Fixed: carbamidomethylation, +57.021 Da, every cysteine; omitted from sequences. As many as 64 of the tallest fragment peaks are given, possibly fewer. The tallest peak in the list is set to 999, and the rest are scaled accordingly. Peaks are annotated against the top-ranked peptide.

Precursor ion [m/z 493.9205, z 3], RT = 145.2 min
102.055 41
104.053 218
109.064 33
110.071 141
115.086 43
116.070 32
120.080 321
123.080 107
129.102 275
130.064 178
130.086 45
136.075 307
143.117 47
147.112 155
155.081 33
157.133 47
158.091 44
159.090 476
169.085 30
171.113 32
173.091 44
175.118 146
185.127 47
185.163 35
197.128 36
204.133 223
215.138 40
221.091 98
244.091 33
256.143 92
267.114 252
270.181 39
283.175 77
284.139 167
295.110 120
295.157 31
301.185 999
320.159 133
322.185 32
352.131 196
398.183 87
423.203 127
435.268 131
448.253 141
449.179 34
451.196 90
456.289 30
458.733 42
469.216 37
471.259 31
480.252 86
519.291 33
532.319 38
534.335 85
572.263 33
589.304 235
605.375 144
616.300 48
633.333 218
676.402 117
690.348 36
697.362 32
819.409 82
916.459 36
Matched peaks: y1 +K at 147.112 | y2 +G at 204.133 | y3 +P at 301.185 | y4 +F at 448.253 | y5 +A at 519.291 | y6 +N at 633.333 | y7 +W at 819.409 | y8 +P at 916.459 | y8(2+) at 458.733 | b2 +MY at 295.110 | b3 +G at 352.131 | b4 +V at 451.196 | y1-H2O at 129.102 | y1-NH3 at 130.086 | y3-H2O at 283.175 | y6-NH3 at 616.300 | a2 at 267.114 | a4 at 423.203 | int(PG) at 155.081 | int(YG) at 221.091 | int(PW-CO) at 256.143 | int(GVL) at 270.181 | int(PW) at 284.139 | int(YGV) at 320.159 | int(PWN) at 398.183 | int(PWNA) at 469.216 | Imm-M at 104.053 | Imm-F at 120.080 | Imm-Y at 136.075 | Imm-W at 159.090
Best match: MYGVLPWNAFPGK
Estimated confidence: 0.99
Modifications: none | Explained intensity: 70% | Bond coverage: 11 of 12 | Observed mass: 1478.740 Da | Order taken from the database: M1-Y2
Likely interfering peptide: NEGVATYAAAVLFR, charge 3, m/z 494.60; its peaks: y1 at 175.118 | b2 at 244.091 | y2 at 322.185 | y3 at 435.268 | y4 at 534.335 | b6 at 572.263 | y5 at 605.375

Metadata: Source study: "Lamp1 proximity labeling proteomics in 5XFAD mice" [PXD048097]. The biological material was derived from Mus musculus. Sample details: treatment: proximity labeling with Lamp1 bait. For digestion, trypsin was used. Fragment spectra were generated by HCD and measured on Q Exactive.